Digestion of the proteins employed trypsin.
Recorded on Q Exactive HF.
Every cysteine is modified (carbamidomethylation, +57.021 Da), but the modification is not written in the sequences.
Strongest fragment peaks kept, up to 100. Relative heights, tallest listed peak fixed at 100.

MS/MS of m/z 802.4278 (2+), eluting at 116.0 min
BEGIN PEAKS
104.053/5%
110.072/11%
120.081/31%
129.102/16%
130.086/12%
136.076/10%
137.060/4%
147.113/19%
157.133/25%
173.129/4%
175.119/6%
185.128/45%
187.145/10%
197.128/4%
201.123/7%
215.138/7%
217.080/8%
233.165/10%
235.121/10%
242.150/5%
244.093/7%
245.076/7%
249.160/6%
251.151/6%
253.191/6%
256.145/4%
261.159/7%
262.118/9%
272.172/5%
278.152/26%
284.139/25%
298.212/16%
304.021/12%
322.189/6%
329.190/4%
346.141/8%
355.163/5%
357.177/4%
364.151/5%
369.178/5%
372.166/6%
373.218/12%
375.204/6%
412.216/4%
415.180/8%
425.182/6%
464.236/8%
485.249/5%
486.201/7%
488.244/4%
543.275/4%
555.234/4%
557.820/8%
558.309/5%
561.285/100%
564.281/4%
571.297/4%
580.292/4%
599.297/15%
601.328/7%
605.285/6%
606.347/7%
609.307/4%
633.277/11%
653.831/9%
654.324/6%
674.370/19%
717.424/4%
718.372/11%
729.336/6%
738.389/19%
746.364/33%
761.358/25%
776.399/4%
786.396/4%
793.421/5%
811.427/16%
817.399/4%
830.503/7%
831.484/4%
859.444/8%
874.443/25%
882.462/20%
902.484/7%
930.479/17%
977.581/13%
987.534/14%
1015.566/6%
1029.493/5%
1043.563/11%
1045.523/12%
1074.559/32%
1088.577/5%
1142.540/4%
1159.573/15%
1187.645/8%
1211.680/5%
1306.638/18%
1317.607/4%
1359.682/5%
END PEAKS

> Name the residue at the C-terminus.
Lysine, i.e. K.

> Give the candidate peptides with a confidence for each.
- LAIFNYAHLPWMK - secure

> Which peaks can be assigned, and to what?
104.053	immonium M
110.072	immonium H
120.081	immonium F
129.102	y1-H2O
130.086	y1-NH3
136.076	immonium Y
147.113	y1
157.133	a2
185.128	b2
233.165	internal IF-CO
251.151	internal HL
256.145	internal PW-CO
261.159	internal IF
262.118	internal FN
278.152	y2
284.139	internal PW
298.212	b3
322.189	internal AHL
372.166	internal YAH
375.204	internal IFN
415.180	internal PWM
425.182	internal FNY
464.236	y3
485.249	internal YAHL
543.275	y4-H2O
561.285	y4
580.292	y9^2
653.831	y10^2
674.370	y5
776.399	b7-NH3
793.421	b7
811.427	y6
882.462	y7
902.484	a8
930.479	b8
1015.566	a9
1043.563	b9
1045.523	y8
1142.540	y9-NH3
1159.573	y9
1306.638	y10

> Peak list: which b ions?
b2, b3, b7, b8 and b9.

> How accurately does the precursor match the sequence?
The calculated m/z is 802.4263, so the error is +1.8 ppm.

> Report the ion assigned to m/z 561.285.
m/z 561.285 is y4: the last 4 residues (PWMK), charge 1+.